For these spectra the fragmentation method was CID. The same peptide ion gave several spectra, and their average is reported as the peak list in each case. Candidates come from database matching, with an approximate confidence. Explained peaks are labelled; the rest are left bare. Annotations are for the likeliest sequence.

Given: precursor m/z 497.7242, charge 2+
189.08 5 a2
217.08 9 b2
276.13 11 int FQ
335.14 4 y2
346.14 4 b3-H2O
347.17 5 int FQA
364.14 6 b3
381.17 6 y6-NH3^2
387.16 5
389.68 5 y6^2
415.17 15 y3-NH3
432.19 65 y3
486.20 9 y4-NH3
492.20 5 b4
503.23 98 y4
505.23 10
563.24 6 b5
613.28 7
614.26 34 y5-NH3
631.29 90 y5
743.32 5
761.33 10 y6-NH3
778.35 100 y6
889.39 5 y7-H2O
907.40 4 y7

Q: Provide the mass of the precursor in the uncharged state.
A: 993.434 Da, obtained as 2 × (m/z − 1.00728).

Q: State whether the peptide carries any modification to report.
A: Yes; carbamidomethylation on C7.

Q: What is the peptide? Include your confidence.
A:
  SEFQAPC(cam)R [99%]

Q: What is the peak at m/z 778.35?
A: Ion: y6. m/z: 778.35. Corresponds to the last 6 residues (FQAPCR), charge 1+.

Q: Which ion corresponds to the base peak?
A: It is y6 at m/z 778.35: the last 6 residues (FQAPCR), charge 1+.